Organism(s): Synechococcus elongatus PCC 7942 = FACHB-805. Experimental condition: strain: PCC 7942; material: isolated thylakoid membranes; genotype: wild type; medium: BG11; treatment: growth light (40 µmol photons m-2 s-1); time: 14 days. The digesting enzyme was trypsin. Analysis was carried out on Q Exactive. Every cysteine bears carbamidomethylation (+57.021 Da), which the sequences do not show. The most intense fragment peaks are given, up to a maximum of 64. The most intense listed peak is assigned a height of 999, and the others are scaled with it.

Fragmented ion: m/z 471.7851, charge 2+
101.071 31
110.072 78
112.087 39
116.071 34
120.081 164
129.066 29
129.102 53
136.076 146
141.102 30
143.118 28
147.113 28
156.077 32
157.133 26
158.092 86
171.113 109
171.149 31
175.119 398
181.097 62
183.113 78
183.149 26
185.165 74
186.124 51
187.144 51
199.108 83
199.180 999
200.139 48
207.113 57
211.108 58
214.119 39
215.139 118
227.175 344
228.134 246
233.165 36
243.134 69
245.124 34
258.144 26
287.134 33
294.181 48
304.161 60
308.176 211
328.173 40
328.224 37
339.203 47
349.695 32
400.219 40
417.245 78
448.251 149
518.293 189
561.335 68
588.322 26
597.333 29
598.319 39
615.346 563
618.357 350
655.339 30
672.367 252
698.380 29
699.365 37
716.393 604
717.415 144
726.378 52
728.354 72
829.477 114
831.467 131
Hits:
#1 IITPTLER (very high, 99%)
Modified residues: none; Formula: C42H75N11O13; Explained intensity: 61%; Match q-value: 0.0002; Protein: ATP phosphoribosyltransferase regulatory subunit (hisZ, Q55267); Residues: 39-46; Protein's organism: Synechococcus elongatus
Assignments: 112.087: imm R-NH3, 158.092: y1-NH3, 171.113: TP-CO internal, 175.119: y1, 181.097: TP-H2O internal, 187.144: IT-CO internal, 199.108: TP internal, 199.180: a2, 215.139: IT internal, 227.175: b2, 243.134: LE internal, 287.134: y2-NH3, 304.161: y2, 308.176: y5 2+, 328.224: b3, 349.695: y6-H2O 2+, 400.219: y3-NH3, 417.245: y3, 518.293: y4, 597.333: y5-H2O, 598.319: y5-NH3, 615.346: y5, 698.380: y6-H2O, 699.365: y6-NH3, 716.393: y6, 829.477: y7